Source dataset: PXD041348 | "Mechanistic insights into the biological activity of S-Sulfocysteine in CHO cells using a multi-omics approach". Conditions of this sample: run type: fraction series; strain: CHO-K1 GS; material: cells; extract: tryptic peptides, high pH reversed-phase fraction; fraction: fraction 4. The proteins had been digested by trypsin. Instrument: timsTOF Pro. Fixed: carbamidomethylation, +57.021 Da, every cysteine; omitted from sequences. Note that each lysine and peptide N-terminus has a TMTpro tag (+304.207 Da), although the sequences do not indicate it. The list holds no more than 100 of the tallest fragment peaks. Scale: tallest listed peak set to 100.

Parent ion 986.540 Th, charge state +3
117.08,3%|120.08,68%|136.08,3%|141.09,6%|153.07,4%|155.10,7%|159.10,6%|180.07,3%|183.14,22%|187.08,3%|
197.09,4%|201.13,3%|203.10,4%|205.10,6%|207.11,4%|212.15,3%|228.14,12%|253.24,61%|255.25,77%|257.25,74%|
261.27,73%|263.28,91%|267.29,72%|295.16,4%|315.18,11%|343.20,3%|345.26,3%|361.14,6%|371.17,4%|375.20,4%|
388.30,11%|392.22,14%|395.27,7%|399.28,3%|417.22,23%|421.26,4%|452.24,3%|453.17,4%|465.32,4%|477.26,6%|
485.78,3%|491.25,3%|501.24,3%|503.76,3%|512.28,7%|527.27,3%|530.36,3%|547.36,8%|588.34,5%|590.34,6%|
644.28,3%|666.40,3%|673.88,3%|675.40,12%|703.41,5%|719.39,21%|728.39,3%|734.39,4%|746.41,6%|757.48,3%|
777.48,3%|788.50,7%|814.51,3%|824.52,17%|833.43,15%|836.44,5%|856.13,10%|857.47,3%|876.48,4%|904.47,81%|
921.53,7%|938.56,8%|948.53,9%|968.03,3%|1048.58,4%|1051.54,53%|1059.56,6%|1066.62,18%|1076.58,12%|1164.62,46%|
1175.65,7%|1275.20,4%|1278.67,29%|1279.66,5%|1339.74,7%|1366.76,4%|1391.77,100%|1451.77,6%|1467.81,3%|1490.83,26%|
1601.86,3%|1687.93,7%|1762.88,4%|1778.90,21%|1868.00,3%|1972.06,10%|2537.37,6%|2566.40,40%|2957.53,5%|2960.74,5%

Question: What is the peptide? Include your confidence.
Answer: GDLENAFLNLVQCIQNKPLY (confidence 0.99)

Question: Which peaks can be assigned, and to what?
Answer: 295.16 y2, 392.22 y3, 824.52 y4, 938.56 y5, 1066.62 y6, 1339.74 y8, 1467.81 y9, 734.39 y9²⁺, 477.26 b2, 590.34 b3, 719.39 b4, 833.43 b5, 904.47 b6, 1051.54 b7, 1164.62 b8, 1278.67 b9, 1391.77 b10, 1490.83 b11, 1778.90 b13, 2566.40 b17, 921.53 y5-NH3, 1175.65 y17-H2O²⁺, 1601.86 b12-NH3, 1275.20 b17-NH3²⁺, 876.48 a6, 228.14 int(LN), 375.20 int(FLN), 530.36 int(KP), 757.48 int(NKPL), 120.08 Imm-F, 136.08 Imm-Y